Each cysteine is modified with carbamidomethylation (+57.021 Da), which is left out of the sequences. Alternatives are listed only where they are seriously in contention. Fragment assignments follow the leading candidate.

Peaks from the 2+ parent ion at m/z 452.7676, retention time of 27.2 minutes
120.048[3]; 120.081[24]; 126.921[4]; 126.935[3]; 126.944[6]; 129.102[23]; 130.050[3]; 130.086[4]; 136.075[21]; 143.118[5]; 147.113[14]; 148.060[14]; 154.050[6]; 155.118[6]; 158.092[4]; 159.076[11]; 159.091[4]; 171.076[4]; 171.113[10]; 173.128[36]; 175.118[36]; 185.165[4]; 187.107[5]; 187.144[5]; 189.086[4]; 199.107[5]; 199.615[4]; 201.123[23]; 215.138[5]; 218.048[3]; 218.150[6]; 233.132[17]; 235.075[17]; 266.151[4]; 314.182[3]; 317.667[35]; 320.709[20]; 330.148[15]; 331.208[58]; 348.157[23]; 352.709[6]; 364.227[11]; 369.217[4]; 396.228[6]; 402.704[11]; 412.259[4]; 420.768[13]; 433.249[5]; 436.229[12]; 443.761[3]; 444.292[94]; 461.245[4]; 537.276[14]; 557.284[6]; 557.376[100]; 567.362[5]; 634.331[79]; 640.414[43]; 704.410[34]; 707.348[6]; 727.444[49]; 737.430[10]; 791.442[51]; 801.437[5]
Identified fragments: 175.118 is y1, 331.208 is y3, 444.292 is y4, 557.376 is y5, 704.410 is y6, 352.709 is y6++, 791.442 is y7, 396.228 is y7++, 201.123 is b2, 348.157 is b3, 461.245 is b4, 158.092 is y1-NH3, 314.182 is y3-NH3, 640.414 is y6-CH4SO, 320.709 is y6-CH4SO++, 727.444 is y7-CH4SO, 364.227 is y7-CH4SO++, 330.148 is b3-H2O, 173.128 is a2, 433.249 is a4, 420.768 is precursor-CH4SO++, 443.761 is precursor-H2O++, 143.118 is internal IG-CO, 171.113 is internal IG, 235.075 is internal SM[Oxidation]
Peptide: LSM[Oxidation]IIGVR - 99%
Modifications: oxidation on M3
Chemical formula: C39H73N11O11S
Intensity explained: 63%
Backbone bonds with an ion: 6 of 7
Residues the ladder does not order: G6-V7

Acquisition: Protease: trypsin. Ion dissociation was performed by HCD.